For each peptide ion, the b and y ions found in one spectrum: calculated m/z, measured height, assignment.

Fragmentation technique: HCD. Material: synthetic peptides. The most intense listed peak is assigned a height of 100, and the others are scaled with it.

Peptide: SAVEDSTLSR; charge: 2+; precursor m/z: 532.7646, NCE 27
159.076(34.0%) b2
175.119(2.0%) y1
258.145(27.0%) b3
262.151(7.0%) y2
375.235(5.0%) y3
387.187(6.0%) b4
404.196(1.0%) y7 2+
453.730(32.0%) y8 2+
476.283(7.0%) y4
489.249(1.0%) y9 2+
502.214(3.0%) b5
563.315(21.0%) y5
678.342(66.0%) y6
807.384(100.0%) y7
906.453(35.0%) y8

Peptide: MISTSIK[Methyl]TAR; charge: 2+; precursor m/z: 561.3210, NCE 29
175.119(10.0%) y1
245.132(22.0%) b2
347.204(3.0%) y3
395.743(11.0%) y7 2+
439.259(57.0%) y8 2+
489.314(11.0%) y4
495.801(30.0%) y9 2+
602.398(6.0%) y5
689.430(16.0%) y6
790.478(18.0%) y7
877.510(100.0%) y8
947.523(3.0%) b9
990.594(6.0%) y9

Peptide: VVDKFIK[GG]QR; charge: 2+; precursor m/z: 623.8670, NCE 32
175.119(10.0%) y1
199.144(16.0%) b2
303.178(10.0%) y2
314.171(8.0%) b3
442.266(6.0%) b4
467.285(29.0%) y6 2+
524.799(47.0%) y7 2+
545.315(37.0%) y3
574.333(27.0%) y8 2+
589.334(14.0%) b5
658.399(58.0%) y4
702.419(4.0%) b6
805.468(100.0%) y5
933.563(23.0%) y6
944.556(3.0%) b7
1048.590(73.0%) y7
1072.615(1.0%) b8
1147.658(5.0%) y8

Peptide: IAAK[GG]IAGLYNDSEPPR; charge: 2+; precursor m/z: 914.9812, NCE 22
185.128(4.0%) b2
272.172(4.0%) y2
369.224(82.0%) y3
498.303(53.0%) b4
585.299(18.0%) y5
611.388(69.0%) b5
682.425(56.0%) b6
700.326(8.0%) y6
739.446(7.0%) b7
787.402(26.0%) y13 2+
814.369(29.0%) y7
822.921(39.0%) y14 2+
852.530(38.0%) b8
858.439(27.0%) y15 2+
977.432(50.0%) y8
1015.594(15.0%) b9
1090.516(19.0%) y9
1147.538(83.0%) y10
1218.575(100.0%) y11
1244.663(11.0%) b11
1331.659(64.0%) y12
1460.738(37.0%) b13

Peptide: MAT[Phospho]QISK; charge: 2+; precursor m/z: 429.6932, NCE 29
147.113(81.0%) y1
203.085(59.0%) b2
234.145(100.0%) y2
347.229(53.0%) y3
384.099(11.0%) b3
475.287(40.0%) y4
512.157(11.0%) b4
656.302(21.0%) y5
727.339(49.0%) y6

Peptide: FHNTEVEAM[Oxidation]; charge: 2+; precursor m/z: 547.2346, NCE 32
166.053(100.0%) y1
237.090(45.0%) y2
285.135(28.0%) b2
366.133(2.0%) y3
399.178(11.0%) b3
465.201(2.0%) y4
500.225(7.0%) b4
594.244(1.0%) y5
629.268(22.0%) b5
728.336(17.0%) b6
857.379(16.0%) b7
928.416(7.0%) b8

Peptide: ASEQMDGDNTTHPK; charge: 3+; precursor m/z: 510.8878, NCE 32
147.113(10.0%) y1
159.076(29.0%) b2
244.166(100.0%) y2
288.119(4.0%) b3
349.185(4.0%) y6 2+
381.224(19.0%) y3
406.698(2.0%) y7 2+
416.178(8.0%) b4
435.209(13.0%) y8 2+
482.272(25.0%) y4
492.723(35.0%) y9 2+
558.243(25.0%) y10 2+
583.320(30.0%) y5
697.363(20.0%) y6
812.390(13.0%) y7
869.411(30.0%) y8
984.438(70.0%) y9
1115.479(24.0%) y10

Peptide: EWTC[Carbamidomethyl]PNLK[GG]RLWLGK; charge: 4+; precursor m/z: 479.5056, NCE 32
147.113(11.0%) y1
204.134(15.0%) y2
316.129(2.0%) b2
317.218(9.0%) y3
386.745(4.0%) y6 2+
446.938(30.0%) y10 3+
500.282(12.0%) y11 3+
503.298(5.0%) y4
507.814(8.0%) y7 2+
564.356(16.0%) y8 2+
616.382(4.0%) y5
621.378(15.0%) y9 2+
669.904(100.0%) y10 2+
749.919(6.0%) y11 2+
772.483(3.0%) y6
1014.621(3.0%) y7
1127.705(2.0%) y8

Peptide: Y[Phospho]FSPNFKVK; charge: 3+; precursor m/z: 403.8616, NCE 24
147.113(8.0%) y1
246.181(4.0%) y2
261.176(1.0%) y4 2+
318.197(4.0%) y5 2+
366.724(65.0%) y6 2+
374.276(4.0%) y3
391.105(17.0%) b2
410.240(100.0%) y7 2+
478.137(3.0%) b3
483.774(7.0%) y8 2+
521.345(12.0%) y4
635.388(20.0%) y5
732.440(17.0%) y6
819.472(2.0%) y7

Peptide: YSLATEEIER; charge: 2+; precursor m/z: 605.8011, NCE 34
175.119(21.0%) y1
251.103(27.0%) b2
304.162(7.0%) y2
364.187(6.0%) b3
417.246(13.0%) y3
435.224(2.0%) b4
546.288(23.0%) y4
675.331(26.0%) y5
776.378(86.0%) y6
847.416(100.0%) y7
960.500(56.0%) y8
1047.532(39.0%) y9